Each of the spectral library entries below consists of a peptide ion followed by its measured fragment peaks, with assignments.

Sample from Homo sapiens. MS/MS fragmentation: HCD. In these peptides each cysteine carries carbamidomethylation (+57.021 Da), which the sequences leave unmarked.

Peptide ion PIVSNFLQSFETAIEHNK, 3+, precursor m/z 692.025
* 110.072: I = 7 "imm(H)"
* 120.081: I = 57 "imm(F)"
* 129.102: I = 10 "y1-H2O"
* 183.149: I = 100 "a2"
* 202.082: I = 12 "internal SN"
* 207.112: I = 16
* 211.144: I = 55 "b2"
* 242.149: I = 7 "internal LQ"
* 243.135: I = 7 "internal IE"
* 252.109: I = 12 "internal HN"
* 261.155: I = 29 "y2"
* 277.118: I = 7 "internal FE"
* 310.213: I = 18 "b3"
* 331.139: I = 7 "internal SNF-H2O"
* 349.150: I = 23 "internal SNF"
* 375.202: I = 6 "internal NFL"
* 380.200: I = 9
* 398.213: I = 35 "y3"
* 448.219: I = 8 "internal VSNF"
* 462.234: I = 12 "y8-H2O²⁺"
* 494.267: I = 7
* 509.245: I = 15 "y4-H2O"
* 511.288: I = 14 "b5"
* 516.282: I = 7
* 527.257: I = 28 "y4"
* 640.340: I = 31 "y5"
* 641.334: I = 19 "b6-NH3"
* 658.354: I = 34 "b6"
* 711.376: I = 21 "y6"
* 714.471: I = 7
* 715.480: I = 11
* 771.443: I = 8 "b7"
* 812.425: I = 35 "y7"
* 923.463: I = 12 "y8-H2O"
* 941.464: I = 24 "y8"
* 968.516: I = 10 "b9-H2O"
* 1088.535: I = 19 "y9"
* 1175.565: I = 28 "y10"
* 1286.599: I = 14 "y11-NH3"
* 1303.623: I = 9 "y11"
Confidence in the match: secure